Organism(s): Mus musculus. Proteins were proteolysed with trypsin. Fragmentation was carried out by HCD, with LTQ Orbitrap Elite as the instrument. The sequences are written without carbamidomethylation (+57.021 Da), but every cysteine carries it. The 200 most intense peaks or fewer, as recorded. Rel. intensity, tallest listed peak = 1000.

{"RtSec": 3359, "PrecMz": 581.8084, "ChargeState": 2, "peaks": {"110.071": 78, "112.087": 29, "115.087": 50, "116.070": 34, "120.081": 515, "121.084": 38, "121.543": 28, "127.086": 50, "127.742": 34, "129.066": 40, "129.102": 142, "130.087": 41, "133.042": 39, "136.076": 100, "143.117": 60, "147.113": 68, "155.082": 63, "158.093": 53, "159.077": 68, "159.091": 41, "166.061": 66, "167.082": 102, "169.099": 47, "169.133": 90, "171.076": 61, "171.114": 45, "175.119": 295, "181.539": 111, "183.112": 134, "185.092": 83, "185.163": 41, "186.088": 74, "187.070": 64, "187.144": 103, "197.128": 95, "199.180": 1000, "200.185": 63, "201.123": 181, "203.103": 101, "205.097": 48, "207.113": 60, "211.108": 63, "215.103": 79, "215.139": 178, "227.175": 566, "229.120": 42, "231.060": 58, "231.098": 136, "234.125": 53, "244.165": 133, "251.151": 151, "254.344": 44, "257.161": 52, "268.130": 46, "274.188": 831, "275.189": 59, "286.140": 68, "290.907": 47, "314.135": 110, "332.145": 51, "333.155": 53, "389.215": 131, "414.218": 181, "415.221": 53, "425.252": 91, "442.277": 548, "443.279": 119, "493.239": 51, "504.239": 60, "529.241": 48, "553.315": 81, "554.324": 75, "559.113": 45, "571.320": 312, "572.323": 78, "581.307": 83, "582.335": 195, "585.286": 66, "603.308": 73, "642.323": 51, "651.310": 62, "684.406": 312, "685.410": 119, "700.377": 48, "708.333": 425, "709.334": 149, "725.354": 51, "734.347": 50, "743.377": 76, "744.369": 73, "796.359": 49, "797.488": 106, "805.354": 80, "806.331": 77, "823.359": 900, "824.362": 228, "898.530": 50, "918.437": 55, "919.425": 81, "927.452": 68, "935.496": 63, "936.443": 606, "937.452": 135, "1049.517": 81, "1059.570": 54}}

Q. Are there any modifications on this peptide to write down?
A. Yes, the peptide carries deamidation on N4.

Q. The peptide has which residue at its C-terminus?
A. It is arginine (R).

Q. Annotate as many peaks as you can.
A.
  175.119 y1
  274.188 y2
  389.215 y3
  504.239 y4
  651.310 y5
  708.333 y6
  823.359 y7
  936.443 y8
  1049.517 y9
  227.175 b2
  158.093 y1-NH3
  257.161 y2-NH3
  805.354 y7-H2O
  806.331 y7-NH3
  918.437 y8-H2O
  199.180 a2
  201.123 LN[Deamidated]-CO internal
  205.097 GF internal
  215.103 DV internal
  229.120 LN[Deamidated] internal
  231.060 DD internal
  286.140 LN[Deamidated]G internal
  112.087 Imm-R-NH3
  120.081 Imm-F
  121.084 Imm-F 13C
  200.185 a2 13C
  275.189 y2 13C
  709.334 y6 13C
  824.362 y7 13C
  937.452 y8 13C

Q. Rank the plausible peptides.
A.
* LLLN[Deamidated]GFDDVR (near certain, 99%)

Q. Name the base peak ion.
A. That peak, m/z 199.180, is a2: the first 2 residues (LL), charge 1+, minus CO.

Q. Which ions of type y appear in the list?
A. y1, y2, y3, y4, y5, y6, y7, y8 and y9.